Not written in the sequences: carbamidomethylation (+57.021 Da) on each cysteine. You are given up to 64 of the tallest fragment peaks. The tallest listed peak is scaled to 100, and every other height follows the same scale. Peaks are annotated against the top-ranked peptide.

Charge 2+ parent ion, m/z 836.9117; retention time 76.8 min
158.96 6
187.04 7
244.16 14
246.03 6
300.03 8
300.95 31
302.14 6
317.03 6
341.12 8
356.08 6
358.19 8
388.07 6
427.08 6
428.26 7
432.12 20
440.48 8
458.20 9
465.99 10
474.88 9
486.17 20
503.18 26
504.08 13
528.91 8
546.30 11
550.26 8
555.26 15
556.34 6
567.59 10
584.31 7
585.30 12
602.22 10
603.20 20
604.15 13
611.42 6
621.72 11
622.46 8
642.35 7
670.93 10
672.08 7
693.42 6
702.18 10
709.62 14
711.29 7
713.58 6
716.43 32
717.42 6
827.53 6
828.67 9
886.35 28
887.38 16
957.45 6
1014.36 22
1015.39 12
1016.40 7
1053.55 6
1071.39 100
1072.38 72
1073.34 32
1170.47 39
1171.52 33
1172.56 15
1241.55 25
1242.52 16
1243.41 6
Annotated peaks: 244.16 -> y_2 +PK, 358.19 -> y_3 +N, 546.30 -> y_5 +GM, 603.20 -> y_6 +G, 716.43 -> y_7 +L, 886.35 -> y_9 +GI, 1014.36 -> y_11 +GA, 1071.39 -> y_12 +G, 1170.47 -> y_13 +V, 1241.55 -> y_14 +A, 621.72 -> y_14++, 187.04 -> b_2 +DA, 300.95 -> b_3 +N, 432.12 -> b_4 +M, 503.18 -> b_5 +A, 602.22 -> b_6 +V, 341.12 -> y_3-NH3, 486.17 -> b_5-NH3, 584.31 -> b_6-H2O, 642.35 -> b_7-NH3, 158.96 -> a_2, 585.30 -> b_6-NH3 or y_6-H2O, 717.42 -> y_7 13C, 887.38 -> y_9 13C, 1015.39 -> y_11 13C, 1072.38 -> y_12 13C, 1171.52 -> y_13 13C, 1242.52 -> y_14 13C
Match: DANMAVGGAGILGGMNPK 99%
Mods: none | Theoretical neutral mass: 1671.8073 Da | Precursor mass error: +0.9 ppm | Neutral mass: 1671.809 Da | Order not shown by the fragments: D1-A2, G8-A9, G10-I11, G14-M15, P17-K18

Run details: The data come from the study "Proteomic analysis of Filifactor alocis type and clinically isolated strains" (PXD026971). Taxonomy: Filifactor alocis. Experimental condition: material: cells; medium: fastidious anaerobe agar; time: 3 days; extract: tryptic digest (PreOmics iST). Proteolysis was carried out with trypsin. Spectra were acquired by HCD fragmentation; the instrument was Orbitrap Fusion. Fragments were measured at unit resolution, so match them within 0.5 m/z.